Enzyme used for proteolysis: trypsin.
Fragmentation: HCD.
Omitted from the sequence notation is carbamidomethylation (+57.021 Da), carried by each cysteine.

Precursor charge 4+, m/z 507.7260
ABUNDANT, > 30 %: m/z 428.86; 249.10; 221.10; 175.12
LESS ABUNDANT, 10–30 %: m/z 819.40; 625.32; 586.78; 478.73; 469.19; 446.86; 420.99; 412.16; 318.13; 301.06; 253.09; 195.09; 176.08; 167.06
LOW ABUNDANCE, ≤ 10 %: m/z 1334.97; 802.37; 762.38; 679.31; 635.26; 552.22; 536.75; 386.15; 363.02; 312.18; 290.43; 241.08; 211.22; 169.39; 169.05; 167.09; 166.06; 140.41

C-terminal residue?
R = arginine.

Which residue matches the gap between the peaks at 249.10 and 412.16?
The gap amounts to 163.06; the matching residue is tyrosine (Y) at residue mass 163.06.

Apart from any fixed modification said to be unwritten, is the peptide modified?
The answer is yes: cyclisation to pyroglutamate on the N-terminus.

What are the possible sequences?
* (pyro)-QHYGTTGGATDHGHGQQHR: very high

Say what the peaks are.
m/z 175.12: y1
m/z 312.18: y2
m/z 625.32: y5
m/z 762.38: y6
m/z 819.40: y7
m/z 478.73: y8²⁺
m/z 586.78: y10²⁺
m/z 679.31: y13²⁺
m/z 249.10: b2
m/z 412.16: b3
m/z 469.19: b4
m/z 802.37: y7-NH3
m/z 552.22: b5-H2O
m/z 221.10: a2
m/z 167.09: int(HG-CO)
m/z 195.09: int(HG)
m/z 253.09: int(DH)

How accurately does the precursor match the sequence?
Compared with the calculated m/z (507.7258), the error amounts to +0.3 ppm.

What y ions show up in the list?
y1, y2, y5, y6, y7, y8, y10 and y13.

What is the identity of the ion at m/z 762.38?
m/z 762.38 is assigned as y6, that is, the last 6 residues (HGQQHR), charge 1+.

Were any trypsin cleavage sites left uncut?
No missed sites.